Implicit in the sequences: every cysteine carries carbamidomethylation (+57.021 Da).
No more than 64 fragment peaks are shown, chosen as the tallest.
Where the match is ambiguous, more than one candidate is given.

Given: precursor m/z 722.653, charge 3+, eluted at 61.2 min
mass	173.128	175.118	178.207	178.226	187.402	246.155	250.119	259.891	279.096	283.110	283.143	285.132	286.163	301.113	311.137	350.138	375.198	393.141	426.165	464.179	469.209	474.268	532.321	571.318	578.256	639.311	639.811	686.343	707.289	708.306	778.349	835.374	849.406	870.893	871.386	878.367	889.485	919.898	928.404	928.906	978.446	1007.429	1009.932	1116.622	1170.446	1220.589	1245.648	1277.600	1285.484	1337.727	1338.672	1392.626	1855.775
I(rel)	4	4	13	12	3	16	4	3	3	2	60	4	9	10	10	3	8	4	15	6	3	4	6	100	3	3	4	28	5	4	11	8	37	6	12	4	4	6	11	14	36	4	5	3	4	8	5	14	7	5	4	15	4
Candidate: FYDANYDGK(gg)EYDPVEAR (prob. 99%)
PTMs: a diglycine remnant of ubiquitin on K9
Elemental formula: C96H132N24O34
Monoisotopic mass: 2164.9338 Da
Matched intensity: 80%
Backbone bonds with an ion: 16 of 16
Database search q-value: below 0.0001
Measured neutral mass: 2164.937 Da
What each peak is: y5 (571.318), a2 (283.143), y7 (849.406), y8 (978.446), y6 (686.343), y2 (246.155), y11 (1392.626), b3 (426.165), y10 (1277.600), y15 2+ 13C (928.906), y15 2+ (928.404), y12 2+ (778.349), b2 (311.137), internal DAN (301.113), y5 2+ (286.163), y9 (1220.589), y3 (375.198), y13 2+ (835.374), y15-NH3 2+ (919.898), y14 2+ (870.893), internal YDAN (464.179), y16 2+ (1009.932), y15 (1855.775), internal NYD (393.141), y10 2+ 13C (639.811), y1 (175.118), y4 (474.268), internal YDGK(gg) (578.256), internal YD (279.096), y10 2+ (639.311)

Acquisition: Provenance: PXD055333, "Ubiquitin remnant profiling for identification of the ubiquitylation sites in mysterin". The sample was prepared from Homo sapiens. Conditions of this sample: strain: HEK293T; material: cells; genotype: mysterin RING finger mutant (H4014N) overexpression; extract: K-ε-GG ubiquitin remnant peptide enrichment. The sample was digested using trypsin. MS2 spectra: HCD, acquired on Orbitrap Fusion Lumos.